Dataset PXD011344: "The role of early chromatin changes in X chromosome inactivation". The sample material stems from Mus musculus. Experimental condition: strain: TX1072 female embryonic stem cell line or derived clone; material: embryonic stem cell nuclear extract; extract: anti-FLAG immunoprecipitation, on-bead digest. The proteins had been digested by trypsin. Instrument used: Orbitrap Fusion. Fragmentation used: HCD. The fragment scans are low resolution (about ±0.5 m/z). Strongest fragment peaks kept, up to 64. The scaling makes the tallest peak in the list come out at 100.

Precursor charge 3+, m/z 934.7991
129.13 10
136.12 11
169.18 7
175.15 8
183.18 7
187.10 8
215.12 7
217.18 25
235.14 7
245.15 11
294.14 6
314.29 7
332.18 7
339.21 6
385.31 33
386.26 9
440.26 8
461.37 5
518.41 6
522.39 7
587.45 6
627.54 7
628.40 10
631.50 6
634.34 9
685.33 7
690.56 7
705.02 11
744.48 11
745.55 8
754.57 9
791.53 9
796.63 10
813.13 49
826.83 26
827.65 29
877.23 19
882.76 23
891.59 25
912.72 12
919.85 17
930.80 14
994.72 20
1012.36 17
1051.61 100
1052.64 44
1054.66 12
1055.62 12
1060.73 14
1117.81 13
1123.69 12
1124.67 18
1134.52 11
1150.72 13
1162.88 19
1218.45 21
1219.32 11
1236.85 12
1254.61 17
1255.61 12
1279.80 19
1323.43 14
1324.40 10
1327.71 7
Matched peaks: y2 +FK = 294.14, y5 +GNG = 522.39, y6 +Y = 685.33, y10 = 1051.61, y11 +V = 1150.72, y20²⁺ = 1060.73, y21²⁺ +F = 1134.52, y22²⁺ +G = 1162.88, y24²⁺ +SF = 1279.80, b2 +ML = 245.15, b3 +S = 332.18, b15²⁺ = 826.83, y1-H2O = 129.13, b3-H2O = 314.29, b4-H2O = 461.37, b5-H2O = 518.41, a2 = 217.18, imm Y = 136.12, y10 iso1 = 1052.64
Possible peptides:
1. MLSFGFSDKVTMNGHVPVGLYGNGFK - 90%
Formula: C128H192N32O35S2 | Error: +3.0 ppm | Bonds covered: 10 of 25 | Organism: Mus musculus | Observed mass: 2801.375 Da | Order not shown by the fragments: M1-L2, S7-H15, P17-L20, G22-G24, F25-K26